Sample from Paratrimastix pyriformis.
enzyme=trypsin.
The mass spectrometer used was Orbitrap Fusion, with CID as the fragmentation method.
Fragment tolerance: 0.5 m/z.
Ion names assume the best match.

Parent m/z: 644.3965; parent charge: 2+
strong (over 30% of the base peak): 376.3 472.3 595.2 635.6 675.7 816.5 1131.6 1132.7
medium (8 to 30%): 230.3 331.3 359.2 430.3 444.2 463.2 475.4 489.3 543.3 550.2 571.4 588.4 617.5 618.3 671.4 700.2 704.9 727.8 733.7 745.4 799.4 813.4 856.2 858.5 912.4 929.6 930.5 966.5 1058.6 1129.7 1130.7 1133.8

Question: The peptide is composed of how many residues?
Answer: Its length is 8 residues.

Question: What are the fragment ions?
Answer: y1 +K[+229.1629] (376.3) | y2 +V (475.4) | y3 +I (588.4) | y5 +PM (816.5) | y6 +N (930.5) | b3 +[+229.1629]-AGN (472.3) | b5 +PM (700.2) | b6 +I (813.4) | b7 +V (912.4) | y1-NH3 (359.2) | y3-NH3 (571.4) | a3 (444.2) | precursor-H2O^2 (635.6)

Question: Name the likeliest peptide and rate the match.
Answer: [+229.1629]-AGNPMIVK[+229.1629] - confident

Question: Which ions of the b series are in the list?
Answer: b3, b5, b6 and b7.

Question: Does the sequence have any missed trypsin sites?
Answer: It has none.